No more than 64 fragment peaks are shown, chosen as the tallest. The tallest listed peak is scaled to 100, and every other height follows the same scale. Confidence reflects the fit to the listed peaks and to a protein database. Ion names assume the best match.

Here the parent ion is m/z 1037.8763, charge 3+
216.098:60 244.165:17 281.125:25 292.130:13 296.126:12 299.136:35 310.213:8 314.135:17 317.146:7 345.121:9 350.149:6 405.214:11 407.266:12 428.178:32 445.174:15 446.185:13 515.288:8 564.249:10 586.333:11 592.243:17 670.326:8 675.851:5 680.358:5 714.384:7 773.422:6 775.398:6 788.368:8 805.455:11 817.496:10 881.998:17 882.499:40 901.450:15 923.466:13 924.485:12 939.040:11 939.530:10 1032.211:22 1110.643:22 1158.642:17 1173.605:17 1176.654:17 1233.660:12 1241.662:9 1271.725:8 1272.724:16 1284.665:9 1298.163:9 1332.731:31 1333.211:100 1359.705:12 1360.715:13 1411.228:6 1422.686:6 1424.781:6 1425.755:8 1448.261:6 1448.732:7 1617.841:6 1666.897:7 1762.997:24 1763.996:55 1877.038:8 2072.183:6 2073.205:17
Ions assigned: 244.165 is y2, 292.130 is b2, 405.214 is b3, 515.288 is y5, 680.358 is y12^2+, 923.466 is y8, 1032.211 is precursor-NH3^3+, 1173.605 is y10, 1359.705 is y12, 1360.715 is y12 M+1
Rank 1: QYILEKESALFSTELSVLHNFFSPSPK
Assignment confidence: 0.90
Monoisotopic mass: 3110.5965 Da; Explained intensity: 13%; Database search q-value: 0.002; Source protein: Negative elongation factor B (Nelfb, Q8C4Y3); Residues: 167-193; Protein's organism: Mus musculus

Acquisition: The sample derives from Mus musculus. The proteins were cleaved with trypsin. Fragmentation by HCD; spectra measured on Q Exactive HF-X.